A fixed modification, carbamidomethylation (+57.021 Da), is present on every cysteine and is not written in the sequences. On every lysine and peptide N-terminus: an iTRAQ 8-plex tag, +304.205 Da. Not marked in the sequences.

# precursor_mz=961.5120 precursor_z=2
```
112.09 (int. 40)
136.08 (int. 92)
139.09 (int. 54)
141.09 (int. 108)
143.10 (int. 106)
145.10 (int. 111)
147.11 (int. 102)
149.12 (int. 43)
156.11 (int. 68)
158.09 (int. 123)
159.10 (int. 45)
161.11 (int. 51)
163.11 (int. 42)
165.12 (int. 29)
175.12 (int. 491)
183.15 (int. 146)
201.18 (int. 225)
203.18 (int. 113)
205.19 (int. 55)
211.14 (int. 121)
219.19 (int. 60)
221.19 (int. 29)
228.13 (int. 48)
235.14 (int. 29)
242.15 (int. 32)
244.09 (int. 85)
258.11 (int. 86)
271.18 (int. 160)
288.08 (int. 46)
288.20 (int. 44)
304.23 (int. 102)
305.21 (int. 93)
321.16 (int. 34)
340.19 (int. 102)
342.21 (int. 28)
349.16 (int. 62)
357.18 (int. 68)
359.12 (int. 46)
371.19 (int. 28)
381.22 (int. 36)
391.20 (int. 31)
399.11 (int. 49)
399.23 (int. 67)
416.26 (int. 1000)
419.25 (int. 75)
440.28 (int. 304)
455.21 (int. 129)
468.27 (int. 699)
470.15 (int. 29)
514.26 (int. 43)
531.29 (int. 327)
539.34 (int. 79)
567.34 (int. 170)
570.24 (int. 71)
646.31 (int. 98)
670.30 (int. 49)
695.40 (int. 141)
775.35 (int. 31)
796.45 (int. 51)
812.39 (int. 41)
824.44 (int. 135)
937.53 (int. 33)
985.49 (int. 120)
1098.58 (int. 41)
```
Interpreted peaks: [(175.12, "y1 +R"), (288.20, "y2 +L"), (416.26, "y4 +GA"), (531.29, "y5 +D"), (646.31, "y6 +D"), (775.35, "y7 +E"), (985.49, "y9 +PL"), (1098.58, "y10 +L"), (468.27, "b1 +Y"), (567.34, "b2 +V"), (695.40, "b3 +Q"), (824.44, "b4 +E"), (937.53, "b5 +L"), (158.09, "y1-NH3"), (271.18, "y2-NH3"), (342.21, "y3-NH3"), (399.23, "y4-NH3"), (514.26, "y5-NH3"), (440.28, "a1"), (539.34, "a2"), (796.45, "a4"), (183.15, "int(LP-CO)"), (211.14, "int(LP)"), (228.13, "int(VQ)"), (242.15, "int(GAL)"), (244.09, "int(DGA)"), (258.11, "int(QE)"), (288.08, "int(DDG)"), (340.19, "int(ELP)"), (357.18, "int(VQE)"), (359.12, "int(DDGA)"), (371.19, "int(QEL)"), (455.21, "int(PLED)"), (570.24, "int(PLEDD)"), (112.09, "immonium R-NH3"), (136.08, "immonium Y"), (305.21, "tag ion")]
Suggested sequence: YVQELPLEDDGALR
Confidence: 0.99
Also possible: none close
Chemical formula: C78[13C]7H136N21[15N]O28
Error: -0.3 ppm
Explained intensity: 75%
Protein match: von Willebrand factor A domain-containing protein 5A (Vwa5al1, D4A1U8)
Position in protein: 246-259
Residues the ladder does not order: P6-L7, G11-A12

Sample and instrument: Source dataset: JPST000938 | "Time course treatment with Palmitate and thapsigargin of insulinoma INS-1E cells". Sampled organism(s): Rattus rattus. The sample: material: INS-1E insulinoma cells; strain: INS-1E. enzyme=trypsin. Instrument: LTQ Orbitrap Velos; fragmentation: HCD.